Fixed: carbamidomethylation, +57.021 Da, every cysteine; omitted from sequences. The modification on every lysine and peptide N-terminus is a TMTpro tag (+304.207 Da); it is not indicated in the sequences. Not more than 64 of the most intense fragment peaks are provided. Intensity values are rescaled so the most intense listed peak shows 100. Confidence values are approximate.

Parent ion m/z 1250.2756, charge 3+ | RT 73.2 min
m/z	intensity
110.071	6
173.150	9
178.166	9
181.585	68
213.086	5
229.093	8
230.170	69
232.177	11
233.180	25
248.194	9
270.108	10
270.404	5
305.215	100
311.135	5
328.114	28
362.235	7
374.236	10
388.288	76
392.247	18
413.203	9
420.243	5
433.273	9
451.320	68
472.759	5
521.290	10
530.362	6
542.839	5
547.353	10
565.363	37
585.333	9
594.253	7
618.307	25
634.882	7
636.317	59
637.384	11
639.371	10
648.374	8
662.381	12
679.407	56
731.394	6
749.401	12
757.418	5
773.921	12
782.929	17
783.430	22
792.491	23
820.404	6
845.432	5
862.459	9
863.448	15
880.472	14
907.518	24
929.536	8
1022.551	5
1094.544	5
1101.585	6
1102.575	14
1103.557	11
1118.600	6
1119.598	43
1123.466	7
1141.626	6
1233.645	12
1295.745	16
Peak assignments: 451.32 [y1], 565.36 [y2], 679.41 [y3], 792.49 [y4], 907.52 [y5], 1022.55 [y6], 1119.60 [y7], 1233.65 [y8], 392.25 [b1], 521.29 [b2], 636.32 [b3], 749.40 [b4], 863.45 [b5], 1295.75 [b6], 648.37 [b6 2+], 782.93 [b9 2+], 547.35 [y2-H2O], 662.38 [y3-NH3], 1101.59 [y7-H2O], 1102.58 [y7-NH3], 618.31 [b3-H2O], 731.39 [b4-H2O], 845.43 [b5-H2O], 639.37 [b6-H2O 2+], 773.92 [b9-H2O 2+], 213.09 [internal-PD], 229.09 [internal-NN], 270.11 [internal-PGD], 328.11 [internal-PDD], 530.36 [internal-KP], 305.22 [cleaved tag], 783.43 [b9 2+ 13C]
Peptide call: SEDINKPGDINNS[Phospho]DDVNNPDDINNK, 99%
PTMs: phosphorylation on S13
Elemental formula: C134[13C]21H250N37[15N]6O61P
Theoretical neutral mass: 3747.8047 Da
Matched intensity: 61%
Backbone bonds with an ion: 15 of 24
Protein: Protein CAF40, putative (PF3D7_0507600, Q8I427)
Residues: 76-100
Protein's organism: Plasmodium falciparum
Measured neutral mass: 3747.805 Da
Stretches of unproven order: P7-D9, I10-N17

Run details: The biological source of the sample is Plasmodium falciparum 3D7. Digested with trypsin. MS/MS on Orbitrap Eclipse, fragmentation by HCD.